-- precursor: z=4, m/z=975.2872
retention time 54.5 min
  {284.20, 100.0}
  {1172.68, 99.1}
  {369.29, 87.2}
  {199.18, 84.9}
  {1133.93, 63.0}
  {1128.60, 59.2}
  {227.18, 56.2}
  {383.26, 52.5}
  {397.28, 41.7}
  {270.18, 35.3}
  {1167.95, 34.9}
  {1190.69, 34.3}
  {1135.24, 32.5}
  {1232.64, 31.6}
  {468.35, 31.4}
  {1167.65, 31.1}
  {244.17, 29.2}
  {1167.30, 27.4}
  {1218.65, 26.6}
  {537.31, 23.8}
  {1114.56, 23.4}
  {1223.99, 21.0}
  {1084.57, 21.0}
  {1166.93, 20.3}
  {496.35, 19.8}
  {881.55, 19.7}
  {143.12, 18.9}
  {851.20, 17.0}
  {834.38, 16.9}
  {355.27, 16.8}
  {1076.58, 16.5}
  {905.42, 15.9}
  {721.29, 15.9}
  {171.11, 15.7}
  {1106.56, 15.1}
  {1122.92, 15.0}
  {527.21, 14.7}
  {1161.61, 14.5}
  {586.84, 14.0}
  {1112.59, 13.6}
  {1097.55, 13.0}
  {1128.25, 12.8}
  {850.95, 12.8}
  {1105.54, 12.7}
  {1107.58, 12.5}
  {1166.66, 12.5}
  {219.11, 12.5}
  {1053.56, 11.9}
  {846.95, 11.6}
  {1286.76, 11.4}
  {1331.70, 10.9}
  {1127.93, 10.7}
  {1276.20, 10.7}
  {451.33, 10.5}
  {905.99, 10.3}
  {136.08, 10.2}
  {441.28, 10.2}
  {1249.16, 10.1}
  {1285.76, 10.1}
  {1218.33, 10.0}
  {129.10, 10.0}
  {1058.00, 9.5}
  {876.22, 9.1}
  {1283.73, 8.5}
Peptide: LLGIVPEANDGHLATLLPMLHTESALPPDGRPTLLPK selected as M+1 - tentative, 55%; another sequence or form - tentative, 45%
Ions assigned: 244.17 -> y2 | 881.55 -> y8 | 441.28 -> y8^2 | 1190.69 -> y11 | 227.18 -> b2 | 284.20 -> b3 | 397.28 -> b4 | 496.35 -> b5 | 1218.65 -> b23^2 | 129.10 -> y1-H2O | 1172.68 -> y11-H2O | 586.84 -> y11-H2O^2 | 1285.76 -> y12-H2O | 905.99 -> y17-H2O^2 | 1076.58 -> y20-H2O^2 | 1276.20 -> y24-NH3^2 | 199.18 -> a2 | 369.29 -> a4 | 468.35 -> a5 | 270.18 -> internal GIV | 383.26 -> internal LGIV | 527.21 -> internal PEAND | 1286.76 -> y12-H2O 13C

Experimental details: Species: Homo sapiens. Digestion was done with trypsin. Fragmented using HCD.